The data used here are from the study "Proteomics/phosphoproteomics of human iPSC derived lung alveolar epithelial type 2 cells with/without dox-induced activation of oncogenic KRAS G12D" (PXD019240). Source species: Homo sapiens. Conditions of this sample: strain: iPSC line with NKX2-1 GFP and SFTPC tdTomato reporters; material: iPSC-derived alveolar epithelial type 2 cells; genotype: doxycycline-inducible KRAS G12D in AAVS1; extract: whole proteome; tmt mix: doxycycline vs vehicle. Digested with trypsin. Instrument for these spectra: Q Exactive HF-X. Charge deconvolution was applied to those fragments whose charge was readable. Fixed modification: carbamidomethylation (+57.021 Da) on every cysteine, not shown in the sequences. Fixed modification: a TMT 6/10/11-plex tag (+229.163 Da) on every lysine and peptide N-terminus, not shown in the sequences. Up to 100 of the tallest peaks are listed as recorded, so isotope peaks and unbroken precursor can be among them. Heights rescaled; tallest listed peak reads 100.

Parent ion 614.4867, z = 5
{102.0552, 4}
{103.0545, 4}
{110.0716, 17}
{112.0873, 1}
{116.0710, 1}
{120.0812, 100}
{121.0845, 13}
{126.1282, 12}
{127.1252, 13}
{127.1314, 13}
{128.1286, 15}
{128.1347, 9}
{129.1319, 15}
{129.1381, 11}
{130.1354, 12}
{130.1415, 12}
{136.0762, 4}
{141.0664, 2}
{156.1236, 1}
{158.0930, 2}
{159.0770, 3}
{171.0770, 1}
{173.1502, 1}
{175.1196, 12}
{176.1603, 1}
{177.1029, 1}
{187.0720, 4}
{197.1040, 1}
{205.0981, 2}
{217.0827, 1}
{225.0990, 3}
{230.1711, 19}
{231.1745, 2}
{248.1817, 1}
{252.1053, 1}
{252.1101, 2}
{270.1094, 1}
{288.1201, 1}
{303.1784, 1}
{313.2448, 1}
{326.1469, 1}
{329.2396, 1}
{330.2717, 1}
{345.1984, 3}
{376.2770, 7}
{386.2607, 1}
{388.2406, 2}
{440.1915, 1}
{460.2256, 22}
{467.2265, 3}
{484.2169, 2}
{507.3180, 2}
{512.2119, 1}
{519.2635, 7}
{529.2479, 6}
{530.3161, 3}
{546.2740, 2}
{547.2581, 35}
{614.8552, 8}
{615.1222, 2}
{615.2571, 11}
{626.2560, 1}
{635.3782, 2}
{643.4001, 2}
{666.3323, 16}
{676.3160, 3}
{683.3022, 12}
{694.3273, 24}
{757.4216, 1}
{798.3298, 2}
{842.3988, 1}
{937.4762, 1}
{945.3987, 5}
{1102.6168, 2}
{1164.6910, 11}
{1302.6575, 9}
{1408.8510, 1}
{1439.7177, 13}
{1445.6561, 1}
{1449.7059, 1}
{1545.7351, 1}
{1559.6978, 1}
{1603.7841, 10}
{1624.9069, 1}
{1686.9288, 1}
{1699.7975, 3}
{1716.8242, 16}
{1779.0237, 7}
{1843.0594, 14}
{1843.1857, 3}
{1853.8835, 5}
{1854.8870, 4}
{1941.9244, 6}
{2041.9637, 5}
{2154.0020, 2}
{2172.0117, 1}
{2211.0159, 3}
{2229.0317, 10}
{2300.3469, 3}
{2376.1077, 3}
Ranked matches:
1. DDSFFGETSHNYHKFDSEYER - confident, 99%
Formula: C131[13C]8H192N32[15N]2O45 | Mass error: -0.6 ppm | Share of listed intensity explained: 78% | Bond coverage: 14 of 20 | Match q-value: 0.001 | Species: Homo sapiens | Neutral mass: 3067.397 Da | Stretches of unproven order: F5-E7, T8-S9, N11-Y12, S17-E18, Y19-E20
Fragment annotation: 102.06 -> imm E, 110.07 -> imm H, 112.09 -> imm R-17, 120.08 -> imm F, 121.08 -> imm F iso1, 126.13 -> reporter, 127.13 -> reporter, 127.13 -> reporter, 128.13 -> reporter, 128.13 -> reporter, 129.13 -> reporter, 129.14 -> reporter, 130.14 -> reporter, 130.14 -> reporter, 136.08 -> imm Y, 158.09 -> y1-17, 159.08 -> int(GE-28), 175.12 -> y1, 177.10 -> int(FG-28), 187.07 -> int(GE), 197.10 -> int(SH-28), 205.10 -> int(FG), 217.08 -> int(SE), 225.10 -> int(SH), 230.17 -> whole tag, 231.17 -> whole tag iso1, 252.11 -> int(HN), 270.11 -> int(GET-18), 288.12 -> int(GET), 326.15 -> int(TSH), 345.20 -> b1, 440.19 -> int(TSHN), 460.23 -> b2, 467.23 -> y3, 519.26 -> a3, 529.25 -> b3-18, 547.26 -> b3, 666.33 -> a4, 676.32 -> b4-18, 683.30 -> y5, 694.33 -> b4, 757.42 -> int(HKFD), 798.33 -> y6, 945.40 -> y7, 1302.66 -> y8, 1439.72 -> y9, 1699.80 -> y11-17, 1716.82 -> y11, 1853.88 -> y12, 1854.89 -> y12 iso1, 2041.96 -> y14, 2211.02 -> y16-17